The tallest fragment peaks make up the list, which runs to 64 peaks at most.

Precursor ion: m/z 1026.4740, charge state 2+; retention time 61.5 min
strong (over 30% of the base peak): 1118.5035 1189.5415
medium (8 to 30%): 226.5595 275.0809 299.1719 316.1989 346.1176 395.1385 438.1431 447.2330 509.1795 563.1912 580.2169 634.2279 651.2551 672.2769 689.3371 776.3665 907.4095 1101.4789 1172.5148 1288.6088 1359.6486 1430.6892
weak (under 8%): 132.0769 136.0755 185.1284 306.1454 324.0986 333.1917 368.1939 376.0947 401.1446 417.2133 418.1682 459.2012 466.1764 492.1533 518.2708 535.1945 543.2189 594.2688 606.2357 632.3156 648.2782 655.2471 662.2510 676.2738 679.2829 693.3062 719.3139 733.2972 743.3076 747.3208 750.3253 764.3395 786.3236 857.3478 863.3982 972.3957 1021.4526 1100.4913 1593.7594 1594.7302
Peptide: IANC[Carbamidomethyl]YAAVAPNMSGNANWK
Probability correct: 0.99
Formula: C88H134N26O27S2 | Mass error: -0.9 ppm | Intensity explained: 70% | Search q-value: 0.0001 | Protein's organism: Fervidobacterium pennivorans | Order not fixed by the main ion series: I1-A2, W18-K19
Peak annotations: y2 at 333.1917, y3 at 447.2330, y4 at 518.2708, y5 at 632.3156, y6 at 689.3371, y7 at 776.3665, y8 at 907.4095, y9 at 1021.4526, y10 at 1118.5035, y11 at 1189.5415, y12 at 1288.6088, y13 at 1359.6486, y14 at 1430.6892, y15 at 1593.7594, b2 at 185.1284, b3 at 299.1719, b4 at 459.2012, b6 at 693.3062, b7 at 764.3395, y10-H2O at 1100.4913, y10-NH3 at 1101.4789, y11-NH3 at 1172.5148, b6-NH3 at 676.2738, internal-NC[Carbamidomethyl] at 275.0809, internal-YAA at 306.1454, internal-C[Carbamidomethyl]Y at 324.0986, internal-ANC[Carbamidomethyl] at 346.1176, internal-C[Carbamidomethyl]YA at 395.1385, internal-NC[Carbamidomethyl]Y at 438.1431, internal-C[Carbamidomethyl]YAA at 466.1764, internal-ANC[Carbamidomethyl]Y at 509.1795, imm. Y at 136.0755

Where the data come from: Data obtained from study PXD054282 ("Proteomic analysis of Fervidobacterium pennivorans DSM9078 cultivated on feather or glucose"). Species of origin: Fervidobacterium pennivorans DSM 9078. Sample details: strain: DSM 9078; genome: CP003260. Proteins were cut into peptides with trypsin. Acquisition was done on Orbitrap Exploris 480.